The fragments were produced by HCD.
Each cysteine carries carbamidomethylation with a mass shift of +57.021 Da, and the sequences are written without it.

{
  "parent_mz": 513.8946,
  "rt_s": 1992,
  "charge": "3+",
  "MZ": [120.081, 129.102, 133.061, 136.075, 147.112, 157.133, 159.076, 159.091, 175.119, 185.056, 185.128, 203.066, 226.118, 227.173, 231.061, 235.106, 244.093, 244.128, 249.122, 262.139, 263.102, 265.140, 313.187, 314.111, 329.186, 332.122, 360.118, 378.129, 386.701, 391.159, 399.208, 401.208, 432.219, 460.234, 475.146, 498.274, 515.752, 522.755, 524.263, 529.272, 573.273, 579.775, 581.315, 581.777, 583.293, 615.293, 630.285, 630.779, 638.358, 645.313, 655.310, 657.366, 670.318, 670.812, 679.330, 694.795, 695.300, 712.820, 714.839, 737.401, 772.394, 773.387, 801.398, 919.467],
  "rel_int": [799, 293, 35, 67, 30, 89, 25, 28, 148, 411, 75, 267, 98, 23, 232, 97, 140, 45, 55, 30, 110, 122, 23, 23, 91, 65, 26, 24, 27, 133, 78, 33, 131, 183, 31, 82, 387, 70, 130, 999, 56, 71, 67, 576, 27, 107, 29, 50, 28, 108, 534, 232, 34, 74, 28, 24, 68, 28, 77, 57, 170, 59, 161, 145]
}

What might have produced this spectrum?
1. DDFDQFDKPGAER (confidence 99%)

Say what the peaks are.
120.081 imm(F), 175.119 y(1), 203.066 a(2), 226.118 internal PGA, 231.061 b(2), 235.106 internal DF-CO, 244.093 internal DQ, 244.128 internal DK, 263.102 internal DF, 265.140 y(5)++, 329.186 y(6)++, 360.118 b(3)-H2O, 378.129 b(3), 386.701 y(7)++, 391.159 internal FDQ, 432.219 y(4), 460.234 y(8)++, 475.146 b(4)-H2O, 515.752 y(9)-NH3++, 524.263 y(9)++, 529.272 y(5), 581.777 y(10)++, 655.310 y(11)++, 657.366 y(6), 712.820 y(12)++, 772.394 y(7), 919.467 y(8)